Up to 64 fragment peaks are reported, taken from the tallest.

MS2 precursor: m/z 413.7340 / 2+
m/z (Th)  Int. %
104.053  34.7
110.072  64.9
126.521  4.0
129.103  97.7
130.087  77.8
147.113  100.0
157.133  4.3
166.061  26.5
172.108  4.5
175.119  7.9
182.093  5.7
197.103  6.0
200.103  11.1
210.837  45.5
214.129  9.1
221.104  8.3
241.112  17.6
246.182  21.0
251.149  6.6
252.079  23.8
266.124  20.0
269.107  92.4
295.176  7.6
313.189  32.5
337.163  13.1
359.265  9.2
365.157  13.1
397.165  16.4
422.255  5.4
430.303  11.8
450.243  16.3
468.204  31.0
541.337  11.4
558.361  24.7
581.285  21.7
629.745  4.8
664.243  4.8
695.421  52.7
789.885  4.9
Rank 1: MHQALVK (0.99)
Monoisotopic mass: 825.4531 Da
Bond coverage: 6 of 6
Taxon: Bacillus subtilis
Neutral mass: 825.453 Da
Labelled peaks: 147.113 [y1], 129.103 [y1-18], 269.107 [b2], 130.087 [y1-17], 110.072 [immonium H], 695.421 [y6], 104.053 [immonium M], 313.189 [internal QAL], 468.204 [b4], 558.361 [y5], 581.285 [b5], 246.182 [y2], 266.124 [internal HQ], 241.112 [a2], 397.165 [b3], 450.243 [internal HQAL], 337.163 [internal HQA], 430.303 [y4], 541.337 [y5-17], 200.103 [internal QA], 359.265 [y3], 172.108 [internal QA-28]

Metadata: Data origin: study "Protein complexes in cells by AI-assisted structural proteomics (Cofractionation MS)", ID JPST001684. The origin of the sample is Bacillus subtilis subsp. subtilis str. 168. Sample details: strain: 168. The protease here was trypsin. The experiment used Q Exactive as its mass spectrometer.